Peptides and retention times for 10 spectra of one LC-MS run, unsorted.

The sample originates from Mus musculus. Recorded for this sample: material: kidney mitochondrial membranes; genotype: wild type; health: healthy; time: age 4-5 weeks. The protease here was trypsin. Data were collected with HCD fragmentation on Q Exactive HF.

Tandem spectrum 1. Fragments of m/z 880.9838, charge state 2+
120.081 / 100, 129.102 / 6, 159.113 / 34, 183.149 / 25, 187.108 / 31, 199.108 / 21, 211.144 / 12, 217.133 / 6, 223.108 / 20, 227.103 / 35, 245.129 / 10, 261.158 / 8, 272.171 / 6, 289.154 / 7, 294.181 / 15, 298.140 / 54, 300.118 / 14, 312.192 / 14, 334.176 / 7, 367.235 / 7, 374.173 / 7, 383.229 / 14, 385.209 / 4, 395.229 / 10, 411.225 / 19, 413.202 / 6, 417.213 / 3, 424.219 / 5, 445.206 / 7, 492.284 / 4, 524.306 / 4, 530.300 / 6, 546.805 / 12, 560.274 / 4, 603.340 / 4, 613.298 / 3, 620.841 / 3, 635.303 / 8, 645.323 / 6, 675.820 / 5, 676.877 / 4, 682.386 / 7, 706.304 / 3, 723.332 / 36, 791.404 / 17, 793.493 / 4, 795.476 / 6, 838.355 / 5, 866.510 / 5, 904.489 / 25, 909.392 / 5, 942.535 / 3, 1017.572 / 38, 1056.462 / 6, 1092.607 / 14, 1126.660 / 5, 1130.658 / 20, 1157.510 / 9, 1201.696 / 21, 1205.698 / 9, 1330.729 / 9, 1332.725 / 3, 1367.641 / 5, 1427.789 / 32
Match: SVFPEAIIIRPSDIFG (99%)
Peak annotations:
y2: 223.108
y6: 635.303
y7: 791.404
y8: 904.489
y9: 1017.572
y10: 1130.658
y11: 1201.696
y12: 1330.729
y13: 1427.789
b2: 187.108
b3: 334.176
b5: 560.274
b10: 1126.660
b6-H2O: 613.298
b11-H2O: 1205.698
a2: 159.113
internal-PE-CO: 199.108
internal-FP-CO: 217.133
internal-PE: 227.103
internal-FP: 245.129
internal-IF: 261.158
internal-PEA: 298.140
internal-PSD: 300.118
internal-FPE: 374.173
internal-PEAI: 411.225
internal-PSDI: 413.202
internal-FPEA: 445.206
internal-PEAII: 524.306
immonium F: 120.081
Recorded at 66.7 min

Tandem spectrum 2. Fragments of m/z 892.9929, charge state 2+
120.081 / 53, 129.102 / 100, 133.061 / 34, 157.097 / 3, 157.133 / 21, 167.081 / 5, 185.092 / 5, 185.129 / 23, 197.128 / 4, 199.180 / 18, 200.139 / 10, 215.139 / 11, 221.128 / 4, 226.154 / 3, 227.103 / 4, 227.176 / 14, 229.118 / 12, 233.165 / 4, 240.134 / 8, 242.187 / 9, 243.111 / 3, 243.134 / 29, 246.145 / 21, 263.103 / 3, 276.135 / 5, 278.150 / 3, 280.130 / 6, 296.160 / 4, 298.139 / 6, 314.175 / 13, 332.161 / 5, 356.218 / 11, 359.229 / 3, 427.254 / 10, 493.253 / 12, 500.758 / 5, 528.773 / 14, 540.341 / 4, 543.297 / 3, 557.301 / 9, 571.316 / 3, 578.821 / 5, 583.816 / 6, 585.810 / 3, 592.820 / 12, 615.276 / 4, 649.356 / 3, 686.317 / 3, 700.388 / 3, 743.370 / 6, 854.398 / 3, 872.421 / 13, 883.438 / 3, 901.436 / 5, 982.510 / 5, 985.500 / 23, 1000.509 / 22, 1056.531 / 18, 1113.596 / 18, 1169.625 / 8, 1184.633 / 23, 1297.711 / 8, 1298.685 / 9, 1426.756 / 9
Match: KPPTFGDASVIALELLN (99%)
Peak annotations:
y1: 133.061
y2: 246.145
y3: 359.229
b2: 226.154
b5: 571.316
b7: 743.370
b9: 901.436
b10: 1000.509
b10^2: 500.758
b11: 1113.596
b11^2: 557.301
b12: 1184.633
b12^2: 592.820
b13: 1297.711
b13^2: 649.356
b14: 1426.756
y2-NH3: 229.118
b9-H2O: 883.438
b10-H2O: 982.510
b12-H2O^2: 583.816
internal-PPT-H2O: 278.150
internal-PPT: 296.160
internal-LEL: 356.218
internal-IALE: 427.254
internal-PPTFGD: 615.276
immonium F: 120.081
Recorded at 66.3 min

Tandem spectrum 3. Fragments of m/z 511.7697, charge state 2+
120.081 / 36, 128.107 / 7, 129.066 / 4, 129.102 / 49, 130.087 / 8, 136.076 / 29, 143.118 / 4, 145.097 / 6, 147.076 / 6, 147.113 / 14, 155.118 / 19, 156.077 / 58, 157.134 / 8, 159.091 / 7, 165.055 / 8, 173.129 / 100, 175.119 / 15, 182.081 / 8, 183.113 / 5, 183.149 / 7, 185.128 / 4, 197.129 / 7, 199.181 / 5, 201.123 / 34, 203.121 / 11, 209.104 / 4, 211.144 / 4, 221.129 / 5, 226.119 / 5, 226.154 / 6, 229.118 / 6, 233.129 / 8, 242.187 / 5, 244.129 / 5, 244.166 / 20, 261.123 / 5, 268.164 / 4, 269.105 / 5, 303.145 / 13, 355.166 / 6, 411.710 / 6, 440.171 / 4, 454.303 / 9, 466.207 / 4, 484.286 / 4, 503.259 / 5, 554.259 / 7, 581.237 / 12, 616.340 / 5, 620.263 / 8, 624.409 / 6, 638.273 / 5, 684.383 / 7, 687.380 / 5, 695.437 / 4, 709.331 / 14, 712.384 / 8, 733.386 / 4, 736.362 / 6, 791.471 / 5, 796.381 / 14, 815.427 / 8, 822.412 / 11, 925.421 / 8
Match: SIIKDYFH (99%)
Peak annotations:
y1: 156.077
y2: 303.145
y3: 466.207
y4: 581.237
y5: 709.331
y5^2: 355.166
y6: 822.412
y6^2: 411.710
b2: 201.123
b2-H2O: 183.113
a2: 173.129
precursor-NH3^2: 503.259
internal-IK: 242.187
internal-KD: 244.129
internal-KDYF: 554.259
immonium F: 120.081
immonium Y: 136.076
Recorded at 33.9 min

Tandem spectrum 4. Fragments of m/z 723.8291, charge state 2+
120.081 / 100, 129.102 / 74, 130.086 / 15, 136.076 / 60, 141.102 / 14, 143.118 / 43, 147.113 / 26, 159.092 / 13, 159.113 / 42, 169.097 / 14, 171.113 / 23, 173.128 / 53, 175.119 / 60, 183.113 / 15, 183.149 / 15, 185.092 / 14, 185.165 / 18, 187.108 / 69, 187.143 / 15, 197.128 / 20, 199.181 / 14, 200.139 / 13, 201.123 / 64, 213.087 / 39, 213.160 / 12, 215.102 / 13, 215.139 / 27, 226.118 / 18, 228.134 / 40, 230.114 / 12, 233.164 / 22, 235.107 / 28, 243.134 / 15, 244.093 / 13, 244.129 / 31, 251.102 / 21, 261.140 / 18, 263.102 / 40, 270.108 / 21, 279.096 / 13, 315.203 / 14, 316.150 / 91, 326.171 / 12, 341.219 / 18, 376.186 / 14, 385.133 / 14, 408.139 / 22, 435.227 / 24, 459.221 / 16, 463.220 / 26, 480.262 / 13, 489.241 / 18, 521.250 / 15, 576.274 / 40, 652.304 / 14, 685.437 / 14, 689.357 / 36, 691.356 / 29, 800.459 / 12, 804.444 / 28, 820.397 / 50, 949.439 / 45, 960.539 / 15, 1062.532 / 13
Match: DGPDLEMLSGQER (99%)
Peak annotations:
y1: 175.119
y4: 489.241
y5: 576.274
y6: 689.357
y7: 820.397
y8: 949.439
y9: 1062.532
b3: 270.108
b4: 385.133
Recorded at 41.4 min

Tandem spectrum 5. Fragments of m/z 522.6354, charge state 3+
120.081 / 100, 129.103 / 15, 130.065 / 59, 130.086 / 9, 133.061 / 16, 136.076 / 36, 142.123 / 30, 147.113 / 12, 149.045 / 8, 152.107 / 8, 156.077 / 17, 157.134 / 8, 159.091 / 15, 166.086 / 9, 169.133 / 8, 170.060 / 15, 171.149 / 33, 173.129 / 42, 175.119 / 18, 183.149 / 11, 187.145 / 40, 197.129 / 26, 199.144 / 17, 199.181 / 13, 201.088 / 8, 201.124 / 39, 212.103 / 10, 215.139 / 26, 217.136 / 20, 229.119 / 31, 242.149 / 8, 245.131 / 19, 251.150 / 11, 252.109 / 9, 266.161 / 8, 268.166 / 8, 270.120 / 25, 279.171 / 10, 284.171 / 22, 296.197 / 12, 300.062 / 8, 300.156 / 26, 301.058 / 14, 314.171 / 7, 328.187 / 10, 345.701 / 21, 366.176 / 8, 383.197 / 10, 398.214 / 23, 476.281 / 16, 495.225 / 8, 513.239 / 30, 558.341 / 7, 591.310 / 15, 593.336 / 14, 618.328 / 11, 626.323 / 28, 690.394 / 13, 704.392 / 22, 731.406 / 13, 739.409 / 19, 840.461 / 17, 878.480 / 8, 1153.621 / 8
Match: ITVVEALTLLN(deam)NHK (95%)
Peak annotations:
y1: 147.113
y2: 284.171
y3: 398.214
y4: 513.239
y5: 626.323
y6: 739.409
y7: 840.461
y10: 1153.621
b2: 215.139
y1-H2O: 129.103
y1-NH3: 130.086
y2-H2O: 266.161
b2-H2O: 197.129
b3-H2O: 296.197
a2: 187.145
internal-VEA: 300.156
internal-EAL: 314.171
internal-VVE: 328.187
Recorded at 54.1 min

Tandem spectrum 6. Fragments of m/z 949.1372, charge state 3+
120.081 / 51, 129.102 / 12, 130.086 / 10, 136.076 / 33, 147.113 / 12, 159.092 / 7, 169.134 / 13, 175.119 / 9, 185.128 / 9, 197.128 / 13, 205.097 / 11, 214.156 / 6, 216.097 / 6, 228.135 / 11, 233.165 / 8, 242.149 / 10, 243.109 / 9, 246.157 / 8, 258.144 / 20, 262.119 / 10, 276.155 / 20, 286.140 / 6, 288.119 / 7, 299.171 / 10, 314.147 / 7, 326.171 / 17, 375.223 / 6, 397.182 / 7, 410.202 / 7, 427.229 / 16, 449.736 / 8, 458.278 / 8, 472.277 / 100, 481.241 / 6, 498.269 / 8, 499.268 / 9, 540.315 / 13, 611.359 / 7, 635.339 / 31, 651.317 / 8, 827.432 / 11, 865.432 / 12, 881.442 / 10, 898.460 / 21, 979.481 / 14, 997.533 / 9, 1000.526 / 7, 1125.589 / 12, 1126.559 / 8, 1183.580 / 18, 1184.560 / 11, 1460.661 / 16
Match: IANQLATDAVQIFGGYGFNTEYPVEK (99%)
Peak annotations:
y1: 147.113
y2: 276.155
y3: 375.223
y4: 472.277
y5: 635.339
y7: 865.432
y8: 979.481
y13: 1460.661
b2: 185.128
b3: 299.171
b4: 427.229
b5: 540.315
b6: 611.359
b8: 827.432
b9: 898.460
b10: 997.533
b11: 1125.589
y1-H2O: 129.102
y1-NH3: 130.086
y2-H2O: 258.144
y8-H2O^2: 481.241
b4-NH3: 410.202
b9-NH3: 881.442
internal-PV-CO: 169.134
internal-PV: 197.128
internal-FG: 205.097
internal-QL-CO: 214.156
internal-NT: 216.097
internal-VQ: 228.135
internal-QL: 242.149
internal-NQ: 243.109
internal-FN: 262.119
internal-DAV: 286.140
internal-ATD: 288.119
internal-ANQ: 314.147
internal-PVE: 326.171
immonium F: 120.081
immonium Y: 136.076
Recorded at 67.1 min

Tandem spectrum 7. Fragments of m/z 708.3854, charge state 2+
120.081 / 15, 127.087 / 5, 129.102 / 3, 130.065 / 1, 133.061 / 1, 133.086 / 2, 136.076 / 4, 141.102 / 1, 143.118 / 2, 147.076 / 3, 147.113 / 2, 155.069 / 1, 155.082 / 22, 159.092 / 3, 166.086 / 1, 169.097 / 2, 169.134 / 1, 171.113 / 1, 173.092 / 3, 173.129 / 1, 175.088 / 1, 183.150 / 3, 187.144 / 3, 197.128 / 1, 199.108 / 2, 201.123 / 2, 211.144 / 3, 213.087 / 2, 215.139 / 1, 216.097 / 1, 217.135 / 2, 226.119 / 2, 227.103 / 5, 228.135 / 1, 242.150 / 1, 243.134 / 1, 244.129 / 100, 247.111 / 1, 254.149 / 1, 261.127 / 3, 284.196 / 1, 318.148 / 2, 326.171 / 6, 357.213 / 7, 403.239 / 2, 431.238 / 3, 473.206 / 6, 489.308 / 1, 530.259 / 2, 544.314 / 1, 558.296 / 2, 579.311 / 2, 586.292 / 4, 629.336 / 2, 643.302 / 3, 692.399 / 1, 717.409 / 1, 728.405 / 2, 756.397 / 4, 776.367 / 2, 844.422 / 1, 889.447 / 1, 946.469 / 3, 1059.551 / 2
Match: VGFPEVM(ox)LGILPGA (99%)
Peak annotations:
y2: 147.076
y3: 244.129
y4: 357.213
b5: 530.259
b6: 629.336
b7: 776.367
b8: 889.447
b9: 946.469
b10: 1059.551
y3-H2O: 226.119
a2: 129.102
internal-PG-CO: 127.087
internal-LG-CO: 143.118
internal-PG: 155.082
internal-LG: 171.113
internal-LP-CO: 183.150
internal-PE-CO: 199.108
internal-LP: 211.144
internal-PE: 227.103
internal-VM(ox): 247.111
internal-M(ox)L: 261.127
internal-LGI: 284.196
internal-M(ox)LG: 318.148
internal-PEV: 326.171
internal-PEVM(ox): 473.206
internal-PEVM(ox)L: 586.292
immonium F: 120.081
Recorded at 66.3 min

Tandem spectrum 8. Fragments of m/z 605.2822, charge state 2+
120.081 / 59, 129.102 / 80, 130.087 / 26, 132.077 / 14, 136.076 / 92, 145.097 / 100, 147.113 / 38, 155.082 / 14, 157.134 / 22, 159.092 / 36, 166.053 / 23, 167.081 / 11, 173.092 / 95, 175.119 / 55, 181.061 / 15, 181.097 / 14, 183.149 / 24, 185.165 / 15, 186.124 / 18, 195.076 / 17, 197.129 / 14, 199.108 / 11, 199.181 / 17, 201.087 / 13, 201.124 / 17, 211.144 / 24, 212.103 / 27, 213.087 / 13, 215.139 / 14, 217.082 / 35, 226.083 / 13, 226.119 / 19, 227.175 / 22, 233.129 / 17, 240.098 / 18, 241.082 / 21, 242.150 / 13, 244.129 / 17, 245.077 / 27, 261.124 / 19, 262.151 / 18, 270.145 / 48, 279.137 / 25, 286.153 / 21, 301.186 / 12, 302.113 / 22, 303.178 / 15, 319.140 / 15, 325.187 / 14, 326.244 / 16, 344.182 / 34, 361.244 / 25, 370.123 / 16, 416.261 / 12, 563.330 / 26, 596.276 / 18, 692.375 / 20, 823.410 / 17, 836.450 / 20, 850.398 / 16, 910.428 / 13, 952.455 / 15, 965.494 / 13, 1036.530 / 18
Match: QEEMEFIQR (99%)
Peak annotations:
y1: 175.119
y2: 303.178
y3: 416.261
y4: 563.330
y5: 692.375
y6: 823.410
y7: 952.455
y2-NH3: 286.153
b2-H2O: 240.098
b2-NH3: 241.082
b3-NH3: 370.123
precursor-H2O^2: 596.276
immonium F: 120.081
Recorded at 32.6 min

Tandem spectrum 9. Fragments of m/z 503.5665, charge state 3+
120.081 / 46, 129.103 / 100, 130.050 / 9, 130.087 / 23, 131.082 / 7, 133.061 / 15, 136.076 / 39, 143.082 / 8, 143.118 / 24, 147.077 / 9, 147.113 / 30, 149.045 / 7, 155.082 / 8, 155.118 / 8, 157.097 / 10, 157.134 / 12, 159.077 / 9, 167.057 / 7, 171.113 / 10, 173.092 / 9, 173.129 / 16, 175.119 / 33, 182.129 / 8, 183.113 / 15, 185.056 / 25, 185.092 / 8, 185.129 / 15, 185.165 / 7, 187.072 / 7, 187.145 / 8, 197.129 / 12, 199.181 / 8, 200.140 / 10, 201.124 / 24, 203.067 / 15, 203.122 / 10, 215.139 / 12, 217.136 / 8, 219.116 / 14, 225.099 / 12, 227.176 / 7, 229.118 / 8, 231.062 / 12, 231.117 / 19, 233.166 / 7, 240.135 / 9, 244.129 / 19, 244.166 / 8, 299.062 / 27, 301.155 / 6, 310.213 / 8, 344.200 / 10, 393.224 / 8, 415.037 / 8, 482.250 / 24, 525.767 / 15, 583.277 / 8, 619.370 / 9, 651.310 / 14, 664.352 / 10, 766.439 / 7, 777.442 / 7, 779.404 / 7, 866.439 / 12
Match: DDLDSPSKEEAFR (99%)
Peak annotations:
y1: 175.119
y3: 393.224
y5: 651.310
y6: 779.404
y7: 866.439
y8^2: 482.250
y9^2: 525.767
y10^2: 583.277
b2: 231.062
a2: 203.067
immonium F: 120.081
Recorded at 26.5 min

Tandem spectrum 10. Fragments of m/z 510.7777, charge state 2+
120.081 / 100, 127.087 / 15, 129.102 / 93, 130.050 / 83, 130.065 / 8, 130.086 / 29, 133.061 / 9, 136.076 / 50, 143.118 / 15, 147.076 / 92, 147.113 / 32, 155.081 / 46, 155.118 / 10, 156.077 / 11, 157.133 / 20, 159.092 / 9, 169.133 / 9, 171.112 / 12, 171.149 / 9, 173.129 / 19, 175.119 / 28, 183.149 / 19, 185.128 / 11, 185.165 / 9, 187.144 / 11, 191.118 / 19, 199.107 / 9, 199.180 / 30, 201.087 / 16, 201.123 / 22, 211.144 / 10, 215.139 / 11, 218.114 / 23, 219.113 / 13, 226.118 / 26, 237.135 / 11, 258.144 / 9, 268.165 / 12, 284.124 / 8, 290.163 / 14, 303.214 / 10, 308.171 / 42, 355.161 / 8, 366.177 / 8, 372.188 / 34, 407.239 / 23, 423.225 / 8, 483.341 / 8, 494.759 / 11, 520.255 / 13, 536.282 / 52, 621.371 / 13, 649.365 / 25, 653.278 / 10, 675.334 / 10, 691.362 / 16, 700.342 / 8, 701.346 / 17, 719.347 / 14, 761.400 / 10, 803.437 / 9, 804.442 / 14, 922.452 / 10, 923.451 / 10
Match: GIHVEIPGAQ (99%)
Peak annotations:
y1: 147.076
y2: 218.114
y4: 372.188
b2: 171.112
b3: 308.171
b4: 407.239
b5: 536.282
b6: 649.365
b8: 803.437
y1-NH3: 130.050
y2-NH3: 201.087
y4-NH3: 355.161
b3-H2O: 290.163
a2: 143.118
a6: 621.371
internal-PGA: 226.118
internal-IPG: 268.165
internal-HVE: 366.177
Recorded at 34.4 min